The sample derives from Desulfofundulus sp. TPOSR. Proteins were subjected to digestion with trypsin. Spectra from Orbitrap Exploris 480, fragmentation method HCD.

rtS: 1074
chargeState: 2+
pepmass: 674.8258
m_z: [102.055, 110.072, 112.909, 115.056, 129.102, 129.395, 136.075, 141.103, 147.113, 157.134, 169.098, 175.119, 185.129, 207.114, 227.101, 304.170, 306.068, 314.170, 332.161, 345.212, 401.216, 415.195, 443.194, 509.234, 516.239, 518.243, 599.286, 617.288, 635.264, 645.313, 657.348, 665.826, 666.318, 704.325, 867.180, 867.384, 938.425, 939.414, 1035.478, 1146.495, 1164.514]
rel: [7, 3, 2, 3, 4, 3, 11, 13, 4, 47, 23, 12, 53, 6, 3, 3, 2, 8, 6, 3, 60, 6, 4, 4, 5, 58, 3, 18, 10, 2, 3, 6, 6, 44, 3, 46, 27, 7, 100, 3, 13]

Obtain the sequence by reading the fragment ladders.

Taking the precursor at m/z 674.8258 with its charge of 2+, we get a neutral mass of 1347.637 Da.

The y series is read from the C-terminus and starts from water plus a proton (19.018):
y1 175.119: +156.101 = R
y3 401.216: +226.097 = perhaps E + P (order unknown)
y4 516.239: +115.023 = D
y5 617.288: +101.049 = T
y6 704.325: +87.037 = S
y7 867.384: +163.059 = Y
y8 938.425: +71.041 = A
y9 1035.478: +97.053 = P
y10 1164.514: +129.036 = E
From the final y ion to the full peptide (MH+): 184.13 = perhaps A + L/I (order unknown)

b ladder, starting at 1.007 for a proton, read from the N-terminus:
b2 185.129: +184.122 = perhaps A + L/I (order unknown)
b3 314.170: +129.041 = E

What the steps support is <gap 184.122>EPAYSTD<gap 226.097>R; they leave the rest open.

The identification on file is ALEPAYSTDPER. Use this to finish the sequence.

- AL: calculated 184.121, observed 184.122
- PE: calculated 226.095, observed 226.097
The peptide's calculated mass is 1347.631 Da.

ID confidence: confident, 99%
Peaks accounted for: 1035.478 [y9]; 401.216 [y3]; 518.243 [y9++]; 185.129 [b2]; 157.134 [a2]; 867.384 [y7]; 704.325 [y6]; 938.425 [y8]; 169.098 [int PA]; 617.288 [y5]; 141.103 [int PA-CO]; 1164.514 [y10]; 175.119 [y1]; 136.075 [immonium Y]; 635.264 [int PAYSTD]; 314.170 [b3]; 102.055 [immonium E]; 665.826 [prec-H2O++]; 666.318 [prec-NH3++]; 332.161 [int PAY]; 516.239 [y4]; 509.234 [y9-H2O++]; 1146.495 [y10-H2O]; 227.101 [int EP]; 599.286 [y5-H2O]